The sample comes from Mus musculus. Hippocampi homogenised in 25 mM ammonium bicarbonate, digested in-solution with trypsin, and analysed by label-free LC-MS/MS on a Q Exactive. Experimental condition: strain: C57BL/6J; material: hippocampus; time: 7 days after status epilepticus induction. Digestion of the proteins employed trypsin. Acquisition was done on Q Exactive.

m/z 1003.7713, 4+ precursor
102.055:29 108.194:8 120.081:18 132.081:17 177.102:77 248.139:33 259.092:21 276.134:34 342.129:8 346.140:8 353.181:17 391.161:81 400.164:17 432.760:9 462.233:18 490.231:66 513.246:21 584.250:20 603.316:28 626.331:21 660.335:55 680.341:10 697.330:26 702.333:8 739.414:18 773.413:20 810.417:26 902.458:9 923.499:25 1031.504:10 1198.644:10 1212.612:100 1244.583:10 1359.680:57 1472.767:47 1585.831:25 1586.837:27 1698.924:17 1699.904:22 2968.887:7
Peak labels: y5 (702.333), y10 (1212.612), y11 +F (1359.680), y11^2 (680.341), y12 +L (1472.767), y13 +L (1585.831), y14 +L (1698.924), b2 +[Carbamidomethyl]-FA (276.134), b3 +D (391.161), b4 +V (490.231), b5 +L (603.316), b6 +G (660.335), b7 +L (773.413), b8 +E (902.458), b9 +E (1031.504), a1 (177.102), a2 (248.139), a4 (462.233), int(EE) (259.092), int(PSPA) (353.181), int(PAC[Carbamidomethyl]A) (400.164), int(PAC[Carbamidomethyl]AL) (513.246), int(PSPAC[Carbamidomethyl]A) (584.250), int(PAC[Carbamidomethyl]ALL) (626.331), imm E (102.055), imm F (120.081), y13 M+1 (1586.837)
Proposed peptide: [Carbamidomethyl]-FADVLGLEEETLGSVPSPAC[Carbamidomethyl]ALLLLFPLTAQHENFR (toss-up)